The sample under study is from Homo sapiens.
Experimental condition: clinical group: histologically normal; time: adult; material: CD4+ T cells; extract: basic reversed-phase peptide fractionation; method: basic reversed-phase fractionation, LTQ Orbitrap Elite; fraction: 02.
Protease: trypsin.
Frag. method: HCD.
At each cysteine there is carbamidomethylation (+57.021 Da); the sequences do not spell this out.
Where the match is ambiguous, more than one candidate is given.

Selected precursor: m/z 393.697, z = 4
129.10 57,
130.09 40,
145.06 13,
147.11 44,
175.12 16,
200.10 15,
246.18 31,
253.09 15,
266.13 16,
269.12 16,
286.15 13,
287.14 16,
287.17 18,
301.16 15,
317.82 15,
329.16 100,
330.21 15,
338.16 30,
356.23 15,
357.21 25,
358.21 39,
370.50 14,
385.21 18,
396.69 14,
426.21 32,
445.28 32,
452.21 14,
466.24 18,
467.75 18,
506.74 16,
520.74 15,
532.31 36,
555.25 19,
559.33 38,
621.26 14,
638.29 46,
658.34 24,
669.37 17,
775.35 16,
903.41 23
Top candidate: [Carbamyl]-ERPPDHQHSAQVK
Match confidence: 0.99
Chemical formula: C65H102N24O22
Matched intensity: 73%
From protein: Extended synaptotagmin-2 (ESYT2, A0FGR8)
Position in protein: 661-673
Taxon: Homo sapiens
Marked peaks: b2 at 329.16; y1-H2O at 129.10; b5 at 638.29; y1 at 147.11; y1-NH3 at 130.09; y5 at 532.31; b3 at 426.21; y4 at 445.28; y2 at 246.18; y3-NH3 at 357.21; b7 at 903.41; b9-H2O++ at 555.25; int. RPPD at 466.24; y8++ at 467.75; y6 at 669.37; int. SAQ-H2O at 269.12; b6 at 775.35; int. SAQ at 287.14; int. HQ at 266.13; b8++ at 520.74; int. AQ at 200.10; a2 at 301.16; y3-H2O at 356.23; int. DH at 253.09; b5-NH3 at 621.26; b7++ at 452.21; a1 at 145.06